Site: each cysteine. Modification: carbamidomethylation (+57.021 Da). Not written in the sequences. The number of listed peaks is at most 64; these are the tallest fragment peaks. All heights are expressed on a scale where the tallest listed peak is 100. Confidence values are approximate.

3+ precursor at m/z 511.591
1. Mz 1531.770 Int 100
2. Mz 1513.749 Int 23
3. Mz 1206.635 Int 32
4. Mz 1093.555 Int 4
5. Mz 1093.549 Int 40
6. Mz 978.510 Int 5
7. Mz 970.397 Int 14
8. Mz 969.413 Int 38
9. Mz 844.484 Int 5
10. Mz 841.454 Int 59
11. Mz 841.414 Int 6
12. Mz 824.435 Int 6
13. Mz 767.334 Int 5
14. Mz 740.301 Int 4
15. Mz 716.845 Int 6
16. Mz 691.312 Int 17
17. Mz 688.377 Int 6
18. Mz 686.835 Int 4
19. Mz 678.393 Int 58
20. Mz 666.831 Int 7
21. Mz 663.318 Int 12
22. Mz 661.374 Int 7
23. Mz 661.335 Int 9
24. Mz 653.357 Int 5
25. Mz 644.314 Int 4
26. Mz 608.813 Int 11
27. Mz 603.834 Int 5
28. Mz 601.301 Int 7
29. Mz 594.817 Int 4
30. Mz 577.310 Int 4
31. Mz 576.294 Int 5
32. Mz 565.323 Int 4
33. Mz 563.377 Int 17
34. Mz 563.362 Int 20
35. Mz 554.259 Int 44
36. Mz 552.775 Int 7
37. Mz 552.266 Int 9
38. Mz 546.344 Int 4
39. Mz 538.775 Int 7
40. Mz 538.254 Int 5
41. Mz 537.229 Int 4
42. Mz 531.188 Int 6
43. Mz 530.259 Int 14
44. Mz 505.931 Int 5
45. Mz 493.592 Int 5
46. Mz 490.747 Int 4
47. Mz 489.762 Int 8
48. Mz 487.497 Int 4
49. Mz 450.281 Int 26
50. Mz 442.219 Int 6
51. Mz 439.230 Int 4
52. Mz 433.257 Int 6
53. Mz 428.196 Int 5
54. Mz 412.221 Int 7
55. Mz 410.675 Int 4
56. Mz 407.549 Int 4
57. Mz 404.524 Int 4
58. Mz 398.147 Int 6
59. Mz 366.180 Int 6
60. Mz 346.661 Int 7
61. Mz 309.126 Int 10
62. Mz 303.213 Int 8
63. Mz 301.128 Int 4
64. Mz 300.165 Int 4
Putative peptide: (pyro)-QTNLDHYDIFKR [99%]
Modified residues: cyclisation to pyroglutamate on the N-terminus | Calculated mass: 1531.7419 Da | Intensity explained: 39% | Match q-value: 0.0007 | Stretches of unproven order: Q1-N3, K11-R12
Identified fragments:
303.213 → y2
450.281 → y3
563.362 → y4
678.393 → y5
841.454 → y6
978.510 → y7
489.762 → y7²⁺
1093.549 → y8
1206.635 → y9
970.397 → b8
433.257 → y3-NH3
546.344 → y4-NH3
661.374 → y5-NH3
824.435 → y6-NH3
412.221 → y6-H2O²⁺
594.817 → y9-H2O²⁺
537.229 → b5-H2O

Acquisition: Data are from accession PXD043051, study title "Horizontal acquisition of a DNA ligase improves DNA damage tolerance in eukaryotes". Taxonomy: Adineta vaga. Experimental condition: material: whole animal soluble protein extract. Enzymatic digestion was performed using trypsin. Instrument used: timsTOF Pro.